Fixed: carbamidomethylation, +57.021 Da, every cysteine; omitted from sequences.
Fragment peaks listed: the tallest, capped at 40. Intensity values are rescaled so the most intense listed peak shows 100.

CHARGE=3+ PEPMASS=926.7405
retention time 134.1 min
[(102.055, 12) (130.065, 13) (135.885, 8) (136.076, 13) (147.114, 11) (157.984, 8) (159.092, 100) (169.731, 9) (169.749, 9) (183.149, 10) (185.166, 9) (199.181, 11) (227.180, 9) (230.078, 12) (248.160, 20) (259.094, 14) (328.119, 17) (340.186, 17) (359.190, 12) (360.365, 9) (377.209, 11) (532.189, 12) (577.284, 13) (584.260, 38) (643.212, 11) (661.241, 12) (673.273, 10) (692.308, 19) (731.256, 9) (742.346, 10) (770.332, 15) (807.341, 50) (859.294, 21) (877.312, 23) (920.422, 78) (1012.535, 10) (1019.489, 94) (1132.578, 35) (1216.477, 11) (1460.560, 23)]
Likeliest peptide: ESEEGESEPIEEDWLVLDDAEETK
ID confidence: high
Elemental formula: C117H176N26O52
Theoretical neutral mass: 2777.1927 Da
Precursor error: +2.5 ppm
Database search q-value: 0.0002
Taxon: Saccharomyces cerevisiae
Measured neutral mass: 2777.200 Da
Order not fixed by the main ion series: E1-G5, S7-E8, P9-E11, E12-D13, A20-E21
Labelled peaks:
[(102.055, 12)[a1] (130.065, 13)[?] (135.885, 8)[?] (136.076, 13)[?] (147.114, 11)[y1] (157.984, 8)[?] (159.092, 100)[W immonium] (169.731, 9)[?] (169.749, 9)[?] (183.149, 10)[?] (185.166, 9)[?] (199.181, 11)[?] (227.180, 9)[?] (230.078, 12)[?] (248.160, 20)[y2] (259.094, 14)[int. EE] (328.119, 17)[b3-H2O] (340.186, 17)[int. EPI] (359.190, 12)[y3-H2O] (360.365, 9)[?] (377.209, 11)[y3] (532.189, 12)[b5] (577.284, 13)[y5] (584.260, 38)[int. PIEED] (643.212, 11)[b6-H2O] (661.241, 12)[b6] (673.273, 10)[?] (692.308, 19)[y6] (731.256, 9)[?] (742.346, 10)[?] (770.332, 15)[?] (807.341, 50)[y7] (859.294, 21)[b8-H2O] (877.312, 23)[b8] (920.422, 78)[y8] (1012.535, 10)[?] (1019.489, 94)[y9] (1132.578, 35)[y10] (1216.477, 11)[b11] (1460.560, 23)[b13]]

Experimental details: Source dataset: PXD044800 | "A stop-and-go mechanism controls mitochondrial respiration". Species: Saccharomyces cerevisiae. Experimental condition: material: mitochondria. The protease here was trypsin. The mass spectrometer was Orbitrap Exploris 480.